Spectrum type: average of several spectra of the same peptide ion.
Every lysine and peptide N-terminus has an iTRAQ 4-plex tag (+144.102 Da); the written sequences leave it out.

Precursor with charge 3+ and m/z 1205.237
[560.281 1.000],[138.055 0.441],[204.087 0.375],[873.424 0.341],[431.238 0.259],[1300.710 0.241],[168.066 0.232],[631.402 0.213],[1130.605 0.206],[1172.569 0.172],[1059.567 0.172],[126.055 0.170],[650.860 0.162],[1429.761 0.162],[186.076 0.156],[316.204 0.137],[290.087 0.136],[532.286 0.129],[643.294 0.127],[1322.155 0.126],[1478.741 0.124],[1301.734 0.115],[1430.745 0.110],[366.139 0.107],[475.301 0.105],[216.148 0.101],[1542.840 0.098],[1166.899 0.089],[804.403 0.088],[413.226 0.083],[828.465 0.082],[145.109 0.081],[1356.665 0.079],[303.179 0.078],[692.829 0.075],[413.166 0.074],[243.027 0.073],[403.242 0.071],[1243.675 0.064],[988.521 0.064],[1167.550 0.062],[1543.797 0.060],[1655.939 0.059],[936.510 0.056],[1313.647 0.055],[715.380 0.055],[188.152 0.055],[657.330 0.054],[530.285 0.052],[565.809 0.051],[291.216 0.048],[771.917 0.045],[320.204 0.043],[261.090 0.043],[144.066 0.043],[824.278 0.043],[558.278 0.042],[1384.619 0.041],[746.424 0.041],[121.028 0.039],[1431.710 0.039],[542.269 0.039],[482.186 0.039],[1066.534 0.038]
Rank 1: ASQEPFS(ph)PAEDVMETDLLEGLAANQDRPSK
Posterior probability: 99%
Modifications: phosphorylation on S7; Calculated monoisotopic mass: 3612.6899 Da; Source protein: TP53-binding protein 1 (Tp53bp1, P70399); Organism: Mus musculus
What each peak is:
ion	m/z
y1	291.22
y3	475.30
y4	631.40
y4++	316.20
y5	746.42
y7	988.52
y8	1059.57
y8++	530.29
y9	1130.61
y9++	565.81
y10	1243.68
y11	1300.71
y11++	650.86
y12	1429.76
y12++	715.38
y13	1542.84
y13++	771.92
y14	1655.94
y14++	828.47
y16++	936.51
y18++	1066.53
y23++	1322.16
b1	216.15
b2	303.18
b3	431.24
b4	560.28
b5	657.33
b6	804.40
y23-NH3++	1313.65
y24-H3PO4++	1356.67
y26-H3PO4++	1478.74
b3-H2O	413.23
b4-H2O	542.27
b7-H3PO4	873.42
a1	188.15
a3	403.24
a4	532.29
precursor-H3PO4+++	1172.57
int. ME	261.09
int. PAED	413.17
whole tag	145.11
y11 13C	1301.73
y12 13C	1430.75

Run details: Derived from Mus musculus. Fragmented using HCD.